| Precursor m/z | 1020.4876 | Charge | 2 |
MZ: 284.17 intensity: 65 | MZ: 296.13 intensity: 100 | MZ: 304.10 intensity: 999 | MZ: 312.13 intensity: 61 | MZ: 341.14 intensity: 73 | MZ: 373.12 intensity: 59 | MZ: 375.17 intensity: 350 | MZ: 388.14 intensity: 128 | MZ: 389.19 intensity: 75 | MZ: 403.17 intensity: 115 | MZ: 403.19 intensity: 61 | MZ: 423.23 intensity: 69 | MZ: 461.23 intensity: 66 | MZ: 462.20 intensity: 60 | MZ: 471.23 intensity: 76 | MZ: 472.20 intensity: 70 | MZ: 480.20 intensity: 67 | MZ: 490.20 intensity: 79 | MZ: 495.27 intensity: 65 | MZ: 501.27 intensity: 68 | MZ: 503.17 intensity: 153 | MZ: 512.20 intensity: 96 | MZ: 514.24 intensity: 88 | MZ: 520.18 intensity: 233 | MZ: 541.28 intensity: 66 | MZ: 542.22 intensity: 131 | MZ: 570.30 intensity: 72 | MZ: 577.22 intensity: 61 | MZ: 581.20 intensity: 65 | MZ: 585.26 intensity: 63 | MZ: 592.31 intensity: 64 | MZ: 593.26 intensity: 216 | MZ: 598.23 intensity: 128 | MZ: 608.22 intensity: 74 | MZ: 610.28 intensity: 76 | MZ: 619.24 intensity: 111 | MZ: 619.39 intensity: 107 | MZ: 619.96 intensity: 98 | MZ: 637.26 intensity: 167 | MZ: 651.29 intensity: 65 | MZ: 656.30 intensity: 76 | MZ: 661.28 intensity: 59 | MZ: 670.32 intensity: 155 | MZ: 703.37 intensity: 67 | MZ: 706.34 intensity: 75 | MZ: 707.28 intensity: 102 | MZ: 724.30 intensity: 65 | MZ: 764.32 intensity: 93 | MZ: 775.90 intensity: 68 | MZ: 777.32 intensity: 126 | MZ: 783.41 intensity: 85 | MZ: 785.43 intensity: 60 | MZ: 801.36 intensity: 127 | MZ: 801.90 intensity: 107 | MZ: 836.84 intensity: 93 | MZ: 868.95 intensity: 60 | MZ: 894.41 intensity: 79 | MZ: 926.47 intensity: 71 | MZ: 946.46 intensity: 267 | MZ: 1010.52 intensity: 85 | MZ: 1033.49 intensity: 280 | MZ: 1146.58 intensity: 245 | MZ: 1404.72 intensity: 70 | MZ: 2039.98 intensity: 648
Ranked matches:
* GMDVSFSGILSYIEDAAHK [99%]
Modified residues: none
Chemical formula: C90H138N22O30S
Monoisotopic mass: 2038.9670 Da
Intensity explained: 49%
Neutral mass: 2038.961 Da
Order not fixed by the main ion series: G1-M2, G8-I9, D15-A17, H18-K19
Marked peaks:
- y_2, 284.17
- b_3, 304.10
- a_4, 375.17
- b_4, 403.17
- a_5, 462.20
- b_5, 490.20
- y_5, 541.28
- b_6, 637.26
- y_6, 670.32
- b_7, 724.30
- y_14++, 775.90
- y_7, 783.41
- y_16++, 868.95
- b_9, 894.41
- y_17++, 926.47
- y_8, 946.46
- y_9, 1033.49
- y_10, 1146.58
- prec, 2039.98

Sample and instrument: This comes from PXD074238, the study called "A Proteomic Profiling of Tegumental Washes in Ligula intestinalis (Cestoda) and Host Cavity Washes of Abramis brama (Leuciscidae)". The study characterises the host–parasite interface between Ligula intestinalis plerocercoids and their fish host, the common bream. Proteomes of tegumental washes from the parasite surface and of body cavity washes from infected and uninfected bream were compared, with each sample run in duplicate. Sample details: extract: PBS wash with protease inhibitors. For digestion, trypsin was used. These spectra were measured on timsTOF Pro.